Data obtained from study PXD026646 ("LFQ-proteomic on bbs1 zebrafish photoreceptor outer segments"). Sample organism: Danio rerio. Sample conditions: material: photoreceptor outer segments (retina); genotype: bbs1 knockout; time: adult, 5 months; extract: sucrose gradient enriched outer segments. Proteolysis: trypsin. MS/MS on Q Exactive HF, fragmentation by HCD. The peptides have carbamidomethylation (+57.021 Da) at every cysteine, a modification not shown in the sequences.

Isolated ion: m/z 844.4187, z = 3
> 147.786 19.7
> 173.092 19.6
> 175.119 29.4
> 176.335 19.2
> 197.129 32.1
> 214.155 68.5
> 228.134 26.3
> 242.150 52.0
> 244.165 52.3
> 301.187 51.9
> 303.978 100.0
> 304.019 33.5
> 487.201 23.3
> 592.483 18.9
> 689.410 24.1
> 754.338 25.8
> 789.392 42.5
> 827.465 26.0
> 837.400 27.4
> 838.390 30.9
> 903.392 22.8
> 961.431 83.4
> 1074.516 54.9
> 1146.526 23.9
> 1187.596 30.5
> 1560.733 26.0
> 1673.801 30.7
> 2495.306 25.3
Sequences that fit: {"QIIEQM(+15.99)VIDEELLGDGHSYTPK": "high, 90%"}
Modified residues: oxidation on M6
Chemical formula: C110H175N27O39S
Calculated mass: 2530.2261 Da
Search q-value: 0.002
From protein: Proteasome subunit beta (psmb4, A8E7N8)
Taxon: Danio rerio
Measured neutral mass: 2530.234 Da
Fragment annotation: 214.155 a2, 242.150 b2, 244.165 y2, 487.201 internal IDEE, 789.392 y7, 837.400 y15++, 961.431 y9, 1074.516 y10, 1187.596 y11, 1560.733 y14, 1673.801 y15